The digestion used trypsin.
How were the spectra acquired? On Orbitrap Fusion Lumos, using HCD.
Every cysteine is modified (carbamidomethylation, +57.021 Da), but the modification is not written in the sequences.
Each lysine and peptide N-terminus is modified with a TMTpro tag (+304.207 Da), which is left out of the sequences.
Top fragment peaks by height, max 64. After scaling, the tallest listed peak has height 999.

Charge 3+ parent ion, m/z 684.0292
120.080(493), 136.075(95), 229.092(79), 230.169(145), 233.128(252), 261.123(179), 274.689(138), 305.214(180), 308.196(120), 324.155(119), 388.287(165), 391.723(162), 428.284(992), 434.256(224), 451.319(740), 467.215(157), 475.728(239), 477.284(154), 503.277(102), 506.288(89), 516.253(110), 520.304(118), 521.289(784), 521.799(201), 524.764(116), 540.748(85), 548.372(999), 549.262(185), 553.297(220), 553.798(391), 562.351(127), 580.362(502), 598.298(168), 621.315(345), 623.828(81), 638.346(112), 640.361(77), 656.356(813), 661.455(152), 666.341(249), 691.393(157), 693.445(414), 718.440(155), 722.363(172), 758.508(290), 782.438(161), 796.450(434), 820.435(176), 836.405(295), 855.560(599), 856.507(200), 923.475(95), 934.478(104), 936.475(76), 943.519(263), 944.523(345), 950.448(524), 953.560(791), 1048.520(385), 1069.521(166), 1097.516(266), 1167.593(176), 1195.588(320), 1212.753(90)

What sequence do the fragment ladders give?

The neutral mass calculated from the precursor m/z 684.0292 and charge 3+ is 2049.066 Da.

y series, C-terminal end first, starting from the mass of water plus a proton (19.018):
y1 451.319: +432.301 = K(+304.21)
y2 580.362: +129.043 = E
y3 693.445: +113.083 = L/I
y4 856.507: +163.062 = Y
y5 953.560: +97.053 = P
Subtract the last y ion from the whole peptide (MH+): 1096.51 = an open gap

b ions read from the N-terminal end; the starting point is a proton (1.007):
b? 506.288: +505.281 = a gap that could be N + S, after taking off the terminal +304.21
b? 621.315: +115.027 = D
b? 722.363: +101.048 = T
b? 836.405: +114.042 = N
b? 950.448: +114.043 = N
b? 1097.516: +147.068 = F

Combined: [gap 505.281]DTNNFPYLEK. These steps give only the mass of each gap. Leu and Ile weigh the same, so both are written L.

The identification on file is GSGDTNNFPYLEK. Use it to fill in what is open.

The gap of 505.281 is [TMTpro]-GSG, calculated 505.282.
The peptide's calculated mass is 2049.066 Da.

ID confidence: 99%
Peak assignments: 451.319 -> y1; 580.362 -> y2; 693.445 -> y3; 856.507 -> y4; 953.560 -> y5; 477.284 -> y5++; 506.288 -> b3; 621.315 -> b4; 722.363 -> b5; 836.405 -> b6; 950.448 -> b7; 1097.516 -> b8; 562.351 -> y2-H2O; 1069.521 -> a8; 120.080 -> imm(F); 136.075 -> imm(Y); 305.214 -> cleaved tag